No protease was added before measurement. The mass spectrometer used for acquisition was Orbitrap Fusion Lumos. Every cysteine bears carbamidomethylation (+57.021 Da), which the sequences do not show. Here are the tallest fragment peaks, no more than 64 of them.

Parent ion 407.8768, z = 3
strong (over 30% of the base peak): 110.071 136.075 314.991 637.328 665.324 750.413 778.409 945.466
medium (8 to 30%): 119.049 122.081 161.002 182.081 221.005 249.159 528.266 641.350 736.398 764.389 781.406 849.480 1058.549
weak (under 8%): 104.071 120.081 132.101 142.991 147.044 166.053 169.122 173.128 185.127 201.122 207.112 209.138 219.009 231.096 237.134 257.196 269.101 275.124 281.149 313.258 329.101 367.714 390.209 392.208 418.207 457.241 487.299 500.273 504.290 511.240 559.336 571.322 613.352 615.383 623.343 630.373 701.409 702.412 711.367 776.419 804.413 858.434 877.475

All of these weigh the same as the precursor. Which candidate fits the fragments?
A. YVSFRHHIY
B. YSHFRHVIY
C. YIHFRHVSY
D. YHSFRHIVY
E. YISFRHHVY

The peptide is YISFRHHVY (E). A count of matched b and y ions gives 2 for A, 2 for B, 4 for C, 3 for D and 8 for E.

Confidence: very strong, 99%
Labelled peaks: 136.08: immonium Y, 110.07: immonium H, 945.47: y7, 528.27: internal SFRH, 249.16: a2, 1058.55: y8, 182.08: y1, 804.41: b6, 504.29: internal ISFR, 120.08: immonium F, 281.15: y2, 858.43: y6, 776.42: a6, 418.21: y3, 711.37: y5